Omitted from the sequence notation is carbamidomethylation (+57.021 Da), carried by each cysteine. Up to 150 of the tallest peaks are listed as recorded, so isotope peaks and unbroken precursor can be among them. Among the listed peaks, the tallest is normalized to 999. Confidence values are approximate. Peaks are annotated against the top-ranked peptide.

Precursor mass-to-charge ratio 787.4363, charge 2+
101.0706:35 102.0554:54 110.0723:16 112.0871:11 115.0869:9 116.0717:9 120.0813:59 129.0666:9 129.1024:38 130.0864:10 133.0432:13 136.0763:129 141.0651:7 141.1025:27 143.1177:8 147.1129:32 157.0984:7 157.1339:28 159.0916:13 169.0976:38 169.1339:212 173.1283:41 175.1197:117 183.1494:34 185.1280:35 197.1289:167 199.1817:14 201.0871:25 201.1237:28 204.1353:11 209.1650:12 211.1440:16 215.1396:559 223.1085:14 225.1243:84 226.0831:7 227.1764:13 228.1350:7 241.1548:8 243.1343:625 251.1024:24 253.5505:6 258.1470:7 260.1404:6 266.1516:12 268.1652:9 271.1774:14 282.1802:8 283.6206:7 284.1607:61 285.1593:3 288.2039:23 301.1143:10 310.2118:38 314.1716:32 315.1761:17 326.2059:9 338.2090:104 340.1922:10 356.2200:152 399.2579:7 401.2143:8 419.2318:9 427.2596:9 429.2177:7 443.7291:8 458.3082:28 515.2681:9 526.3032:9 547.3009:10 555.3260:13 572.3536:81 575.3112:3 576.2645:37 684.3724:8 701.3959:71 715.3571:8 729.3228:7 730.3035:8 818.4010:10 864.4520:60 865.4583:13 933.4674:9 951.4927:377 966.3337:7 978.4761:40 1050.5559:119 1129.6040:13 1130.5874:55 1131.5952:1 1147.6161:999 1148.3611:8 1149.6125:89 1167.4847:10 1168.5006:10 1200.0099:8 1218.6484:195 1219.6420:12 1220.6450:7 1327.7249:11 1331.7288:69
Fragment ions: [(102.0554, "a1"), (112.0871, "Imm-R-NH3"), (136.0763, "Imm-Y"), (141.1025, "int AP-CO"), (157.1339, "int LA-CO"), (169.0976, "int AP"), (169.1339, "int PV-CO"), (175.1197, "y1"), (185.1280, "int LA"), (197.1289, "int PV"), (199.1817, "int LL-CO"), (215.1396, "a2"), (223.1085, "int SY-CO"), (225.1243, "b2-H2O"), (227.1764, "int LL"), (243.1343, "b2"), (251.1024, "int SY"), (266.1516, "int PVS-H2O"), (268.1652, "int APV"), (271.1774, "y2-NH3"), (282.1802, "int LAP"), (284.1607, "int PVS"), (288.2039, "y2"), (301.1143, "int ENG"), (338.2090, "b3-H2O"), (356.2200, "b3"), (399.2579, "a4"), (427.2596, "b4"), (458.3082, "y4"), (555.3260, "y5-NH3"), (572.3536, "y5"), (576.2645, "int PVSYE"), (684.3724, "y6-NH3"), (701.3959, "y6"), (864.4520, "y7"), (865.4583, "y7 13C"), (951.4927, "y8"), (1050.5559, "y9"), (1129.6040, "y10-H2O"), (1130.5874, "y10-NH3"), (1131.5952, "y10-NH3 13C"), (1147.6161, "y10"), (1218.6484, "y11"), (1219.6420, "y11 13C"), (1220.6450, "y11 13C2"), (1331.7288, "y12")]
Likeliest peptide: ELLAPVSYENGILR
ID confidence: 99%
Molecular formula: C71H116N18O22
Precursor mass error: +4.4 ppm
Cleavages seen: 11 of 13
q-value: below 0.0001
Precursor neutral mass: 1572.858 Da

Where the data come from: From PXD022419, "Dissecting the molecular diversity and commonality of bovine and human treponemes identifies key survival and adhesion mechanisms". Recorded for this sample: material: cell pellet. Protease: trypsin. The mass spectrometer used for acquisition was Q Exactive.